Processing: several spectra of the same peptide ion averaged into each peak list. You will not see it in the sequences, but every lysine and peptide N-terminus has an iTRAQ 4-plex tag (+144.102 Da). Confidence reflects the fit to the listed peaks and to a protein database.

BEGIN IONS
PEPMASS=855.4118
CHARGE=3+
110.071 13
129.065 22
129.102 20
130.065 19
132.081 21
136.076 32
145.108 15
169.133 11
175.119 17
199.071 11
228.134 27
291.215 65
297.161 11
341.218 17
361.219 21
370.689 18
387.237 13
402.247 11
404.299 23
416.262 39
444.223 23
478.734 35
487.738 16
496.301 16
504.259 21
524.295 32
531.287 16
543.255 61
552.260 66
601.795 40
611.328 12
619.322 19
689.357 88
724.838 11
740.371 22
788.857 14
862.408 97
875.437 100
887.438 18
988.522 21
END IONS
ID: ELHSEFSEVMNEIWASDQIR, very strong
Modified residues: only the fixed ones | Formula: C109[13C]3H170N29[15N]O37S | Monoisotopic mass: 2563.2135 Da | Explained intensity: 61% | Order not fixed by the main ion series: E1-L2, M10-E12, A15-S16, Q18-I19
Identified fragments: y1 (175.119), y3 (416.262), y4 (531.287), y6 (689.357), y7 (875.437), y8 (988.522), b2 (387.237), b3 (524.295), b4 (611.328), b5 (740.371), b5^2+ (370.689), b6 (887.438), b6^2+ (444.223), b7^2+ (487.738), b8^2+ (552.260), b9^2+ (601.795), b12^2+ (788.857), b4-H2O^2+ (297.161), b7-H2O^2+ (478.734), b8-H2O^2+ (543.255), a3 (496.301), imm(H) (110.071), tag ion (145.108)

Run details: Source organism: Plasmodium falciparum. Fragmentation: HCD.